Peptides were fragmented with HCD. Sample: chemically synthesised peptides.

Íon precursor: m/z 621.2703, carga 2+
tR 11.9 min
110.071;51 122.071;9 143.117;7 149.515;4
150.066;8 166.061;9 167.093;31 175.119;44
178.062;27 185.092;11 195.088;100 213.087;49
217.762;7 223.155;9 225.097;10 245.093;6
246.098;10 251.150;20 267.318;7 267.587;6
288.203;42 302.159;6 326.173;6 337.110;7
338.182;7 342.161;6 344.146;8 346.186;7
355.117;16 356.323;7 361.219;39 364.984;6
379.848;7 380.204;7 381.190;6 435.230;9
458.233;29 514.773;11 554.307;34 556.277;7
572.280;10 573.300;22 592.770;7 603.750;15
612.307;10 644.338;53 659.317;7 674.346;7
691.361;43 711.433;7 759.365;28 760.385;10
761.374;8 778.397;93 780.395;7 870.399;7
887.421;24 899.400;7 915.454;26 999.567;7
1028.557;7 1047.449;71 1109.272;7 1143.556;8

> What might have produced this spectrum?
GHC[Carbamidomethyl]QDAPDSVR 0.99

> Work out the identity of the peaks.
175.119 y1
361.219 y3
573.300 y5
644.338 y6
759.365 y7
887.421 y8
1047.449 y9
195.088 b2
355.117 b3
458.233 y4-H2O
556.277 y5-NH3
870.399 y8-NH3
337.110 b3-H2O
167.093 a2
185.092 int(PD-CO)
213.087 int(PD)
110.071 imm H

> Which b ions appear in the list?
b2 and b3.